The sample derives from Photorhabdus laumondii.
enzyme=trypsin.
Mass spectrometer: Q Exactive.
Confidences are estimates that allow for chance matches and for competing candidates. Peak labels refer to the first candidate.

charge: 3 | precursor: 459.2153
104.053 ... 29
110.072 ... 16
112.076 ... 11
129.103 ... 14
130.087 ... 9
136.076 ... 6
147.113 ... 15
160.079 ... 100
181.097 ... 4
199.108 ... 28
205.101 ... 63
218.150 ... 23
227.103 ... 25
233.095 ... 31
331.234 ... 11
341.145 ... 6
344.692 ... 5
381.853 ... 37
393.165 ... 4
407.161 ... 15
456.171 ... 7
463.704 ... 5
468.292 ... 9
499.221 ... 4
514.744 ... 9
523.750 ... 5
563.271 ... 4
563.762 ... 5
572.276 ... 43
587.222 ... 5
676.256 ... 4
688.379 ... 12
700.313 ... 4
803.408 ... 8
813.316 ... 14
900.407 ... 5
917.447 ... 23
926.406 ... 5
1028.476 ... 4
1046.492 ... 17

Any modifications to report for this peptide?
No, none.

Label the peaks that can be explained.
y1 147.113, y2 218.150, y3 331.234, y4 468.292, y6 688.379, y6²⁺ 344.692, y7 803.408, y8 917.447, y9 1046.492, y9²⁺ 523.750, y10²⁺ 572.276, y10³⁺ 381.853, b2 233.095, y1-H2O 129.103, y1-NH3 130.087, y9-H2O 1028.476, y9-H2O²⁺ 514.744, y10-H2O²⁺ 563.271, y10-NH3²⁺ 563.762, a2 205.101, internal TP-H2O 181.097, internal TP 199.108, internal PE 227.103, internal PEN 341.145, internal PEND 456.171, internal PENDGY 676.256, imm M 104.053, imm H 110.072, imm Y 136.076

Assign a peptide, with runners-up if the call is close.
MTPENDGYHIAK - very strong